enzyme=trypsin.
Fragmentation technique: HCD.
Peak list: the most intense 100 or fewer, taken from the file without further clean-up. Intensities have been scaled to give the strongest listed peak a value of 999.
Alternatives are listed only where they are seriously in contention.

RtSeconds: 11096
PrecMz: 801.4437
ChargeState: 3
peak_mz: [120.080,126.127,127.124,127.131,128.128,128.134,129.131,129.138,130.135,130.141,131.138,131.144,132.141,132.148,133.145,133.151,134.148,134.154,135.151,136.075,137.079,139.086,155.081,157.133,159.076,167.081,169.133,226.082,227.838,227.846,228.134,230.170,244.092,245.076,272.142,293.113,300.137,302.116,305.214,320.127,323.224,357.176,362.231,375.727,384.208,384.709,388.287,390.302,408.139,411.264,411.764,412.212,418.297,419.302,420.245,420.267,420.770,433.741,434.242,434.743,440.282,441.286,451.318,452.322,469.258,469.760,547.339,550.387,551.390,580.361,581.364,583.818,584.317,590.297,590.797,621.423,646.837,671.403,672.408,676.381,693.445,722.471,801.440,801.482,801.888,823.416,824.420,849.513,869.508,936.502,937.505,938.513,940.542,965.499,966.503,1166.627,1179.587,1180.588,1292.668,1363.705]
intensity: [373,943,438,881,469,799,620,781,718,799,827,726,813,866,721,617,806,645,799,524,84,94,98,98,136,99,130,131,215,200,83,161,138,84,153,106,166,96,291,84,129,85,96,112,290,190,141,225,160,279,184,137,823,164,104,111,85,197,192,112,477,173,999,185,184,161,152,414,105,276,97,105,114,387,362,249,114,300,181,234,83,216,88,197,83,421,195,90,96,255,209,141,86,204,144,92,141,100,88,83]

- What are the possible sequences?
  (tmtpro)-LEEM(ox)INELAVAM(ox)TAVK(tmtpro) (99%)

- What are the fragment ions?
  y1 451.318, y2 550.387, y3 621.423, y4 722.471, y5 869.508, y6 940.542, b1 418.297, b2 547.339, b3 676.381, b4 823.416, b5 936.502, b7 1179.587, b8 1292.668, b9 1363.705, a1 390.302, parent^3 801.440, int AM(ox)T-18 302.116, int AM(ox)T 320.127, int INE 357.176, whole tag 305.214, reporter ion 126.127, reporter ion 127.124, reporter ion 127.131, reporter ion 128.128, reporter ion 128.134, reporter ion 129.131, reporter ion 129.138, reporter ion 130.135, reporter ion 130.141, reporter ion 131.138, reporter ion 131.144, reporter ion 132.141, reporter ion 132.148, reporter ion 133.145, reporter ion 133.151, reporter ion 134.148, reporter ion 134.154, reporter ion 135.151, b1 iso1 419.302, y1 iso1 452.322, y2 iso1 551.390, b4 iso1 824.420, b5 iso1 937.505, b5 iso2 938.513, b7 iso1 1180.588

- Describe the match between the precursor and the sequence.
  Using the theoretical m/z of 801.4437, one obtains an error of 0.0 ppm.